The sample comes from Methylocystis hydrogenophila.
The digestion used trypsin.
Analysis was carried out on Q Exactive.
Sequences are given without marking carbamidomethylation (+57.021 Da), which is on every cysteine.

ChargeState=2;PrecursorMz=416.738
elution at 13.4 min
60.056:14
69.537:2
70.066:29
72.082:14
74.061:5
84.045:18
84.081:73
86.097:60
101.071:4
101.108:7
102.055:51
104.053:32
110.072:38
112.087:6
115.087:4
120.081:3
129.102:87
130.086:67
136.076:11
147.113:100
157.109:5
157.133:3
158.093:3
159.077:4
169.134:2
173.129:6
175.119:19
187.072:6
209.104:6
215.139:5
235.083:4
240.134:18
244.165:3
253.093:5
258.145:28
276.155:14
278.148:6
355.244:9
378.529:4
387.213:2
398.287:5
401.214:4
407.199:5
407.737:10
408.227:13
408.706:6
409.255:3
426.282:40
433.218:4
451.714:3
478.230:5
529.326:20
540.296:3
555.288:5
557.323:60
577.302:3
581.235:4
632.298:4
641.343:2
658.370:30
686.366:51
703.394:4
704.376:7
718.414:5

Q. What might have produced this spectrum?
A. RVVAMEK, probability 99%

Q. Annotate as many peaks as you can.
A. y1 (147.11), y2 (276.16), y3 (407.20), y4 (478.23), y5 (577.30), b3 (355.24), b4 (426.28), b5 (557.32), b6 (686.37), y1-H2O (129.10), y1-NH3 (130.09), y2-H2O (258.15), b4-NH3 (409.26), b5-NH3 (540.30), a4 (398.29), a5 (529.33), a6 (658.37), precursor-H2O^2 (407.74), precursor-NH3^2 (408.23), immonium V (72.08), immonium E-H2O (84.05), immonium K-NH3 (84.08), immonium K (101.11), immonium E (102.06), immonium M (104.05), immonium R-NH3 (112.09)